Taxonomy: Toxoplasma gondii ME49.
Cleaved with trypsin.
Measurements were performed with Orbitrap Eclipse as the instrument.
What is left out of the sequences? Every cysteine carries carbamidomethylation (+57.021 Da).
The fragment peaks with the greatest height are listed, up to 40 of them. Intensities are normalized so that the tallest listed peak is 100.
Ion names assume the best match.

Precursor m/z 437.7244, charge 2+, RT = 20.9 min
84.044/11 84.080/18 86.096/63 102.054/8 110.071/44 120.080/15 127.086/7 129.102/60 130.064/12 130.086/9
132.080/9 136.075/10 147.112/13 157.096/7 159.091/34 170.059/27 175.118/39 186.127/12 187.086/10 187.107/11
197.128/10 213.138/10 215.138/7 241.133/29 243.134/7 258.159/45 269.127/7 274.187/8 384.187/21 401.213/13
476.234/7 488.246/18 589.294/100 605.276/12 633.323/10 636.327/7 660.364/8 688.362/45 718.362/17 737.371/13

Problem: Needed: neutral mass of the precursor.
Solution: Computed: 873.434 Da. Method: (m/z − 1.00728) × 2.

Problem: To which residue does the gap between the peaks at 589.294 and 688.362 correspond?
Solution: The separation is 99.068, consistent with valine (V) at residue mass 99.068.

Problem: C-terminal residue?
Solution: Arginine, R.

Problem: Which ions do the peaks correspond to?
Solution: 175.118 y1; 401.213 y3; 488.246 y4; 589.294 y5; 688.362 y6; 384.187 y3-NH3; 258.159 a2; 84.044 immonium E-H2O; 102.054 immonium E; 159.091 immonium W

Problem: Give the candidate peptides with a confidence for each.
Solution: WVTSPER (prob. 0.99)